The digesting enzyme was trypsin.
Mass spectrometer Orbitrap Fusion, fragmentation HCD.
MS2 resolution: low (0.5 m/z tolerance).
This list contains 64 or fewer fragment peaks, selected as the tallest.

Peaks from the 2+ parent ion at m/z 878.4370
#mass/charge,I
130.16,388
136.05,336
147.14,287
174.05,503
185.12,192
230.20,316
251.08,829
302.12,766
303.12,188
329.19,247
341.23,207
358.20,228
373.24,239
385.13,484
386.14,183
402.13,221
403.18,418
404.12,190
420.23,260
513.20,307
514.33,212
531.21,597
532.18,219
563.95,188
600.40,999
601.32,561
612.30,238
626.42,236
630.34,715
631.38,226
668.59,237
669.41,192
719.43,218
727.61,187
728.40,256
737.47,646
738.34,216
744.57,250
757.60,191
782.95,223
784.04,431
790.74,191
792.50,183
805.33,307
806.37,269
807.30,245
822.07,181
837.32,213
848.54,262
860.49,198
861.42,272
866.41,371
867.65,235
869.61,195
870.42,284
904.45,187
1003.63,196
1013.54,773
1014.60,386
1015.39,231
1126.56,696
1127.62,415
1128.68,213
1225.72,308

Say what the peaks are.
y1	147.14
y5	600.40
y6	737.47
y7	866.41
y8	1013.54
y9	1126.56
y9^2	563.95
y10	1225.72
b1	174.05
b2	302.12
b3	403.18
b4	531.21
b5	630.34
y3-NH3	373.24
y6-H2O	719.43
b3-H2O	385.13
b4-H2O	513.20
b5-H2O	612.30
precursor-H2O^2	869.61
b4 M+1	532.18
b5 M+1	631.38
y6 M+1	738.34
y8 M+1	1014.60
y9 M+1	1127.62

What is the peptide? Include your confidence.
(+42.01)-MQTQVLFEHPLNEK
Posterior probability: 99%